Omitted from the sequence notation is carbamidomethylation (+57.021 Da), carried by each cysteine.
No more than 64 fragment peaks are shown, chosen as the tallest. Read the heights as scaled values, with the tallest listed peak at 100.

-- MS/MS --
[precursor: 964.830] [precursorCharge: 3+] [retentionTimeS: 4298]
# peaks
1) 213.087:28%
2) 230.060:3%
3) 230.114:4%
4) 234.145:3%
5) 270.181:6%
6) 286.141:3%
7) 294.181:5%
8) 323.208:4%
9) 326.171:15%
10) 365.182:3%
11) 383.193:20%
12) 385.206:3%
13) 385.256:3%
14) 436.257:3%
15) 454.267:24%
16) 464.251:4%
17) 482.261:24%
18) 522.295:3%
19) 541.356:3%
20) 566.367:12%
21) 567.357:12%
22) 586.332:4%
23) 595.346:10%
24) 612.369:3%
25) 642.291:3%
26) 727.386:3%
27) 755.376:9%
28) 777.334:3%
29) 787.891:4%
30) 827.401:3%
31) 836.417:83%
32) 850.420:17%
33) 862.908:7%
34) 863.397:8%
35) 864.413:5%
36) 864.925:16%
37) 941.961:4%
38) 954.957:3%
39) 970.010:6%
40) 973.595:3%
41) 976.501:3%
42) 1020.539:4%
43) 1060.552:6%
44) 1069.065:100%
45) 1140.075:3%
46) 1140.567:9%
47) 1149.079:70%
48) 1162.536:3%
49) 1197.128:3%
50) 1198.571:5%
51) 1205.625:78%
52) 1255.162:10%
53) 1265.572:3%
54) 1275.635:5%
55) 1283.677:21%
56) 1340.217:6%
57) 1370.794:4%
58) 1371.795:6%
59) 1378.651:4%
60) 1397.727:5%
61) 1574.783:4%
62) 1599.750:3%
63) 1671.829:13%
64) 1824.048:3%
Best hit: PDLGVLCPTGCQLQEALLQQERPIR as its M+1 isotope
Assignment confidence: 90%
Chemical formula: C123H207N37O39S2 | Bond coverage: 12 of 24 | Measured neutral mass: 2891.468 Da (M+1 peak)
Marked peaks:
213.087: b2
270.181: int(LGV)
286.141: int(DLG)
326.171: b3
365.182: b4-H2O
383.193: b4
385.206: int(DLGV)
385.256: y3
454.267: a5
464.251: b5-H2O
482.261: b5
541.356: y4
595.346: b6
612.369: y10(2+)
727.386: a7
755.376: b7
970.010: y16(2+)
1020.539: y17(2+)
1060.552: y18-NH3(2+)
1069.065: y18(2+)
1140.075: y19-H2O(2+)
1140.567: y19-NH3(2+)
1149.079: y19(2+)
1205.625: y20(2+)
1255.162: y21(2+)
1283.677: y22(2+)
1340.217: y23(2+)
1397.727: y24(2+)

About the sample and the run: Sample organism: Homo sapiens. Serum autoantibodies from pemphigus patients were affinity-purified on the autoantigen desmoglein, and the bound and unbound antibody fractions were sequenced by mass spectrometry. The aim was to define the clonal diversity and variable gene usage of the serum autoantibody response and compare it with genetic (phage display) data. Some patients were sampled repeatedly over years to follow clonal dynamics. Sample details: material: serum antibodies; clinical group: pemphigus; extract: desmoglein affinity-purified (bound) fraction; method: LC-MS/MS, Q Exactive Plus. Ions fragmented via HCD.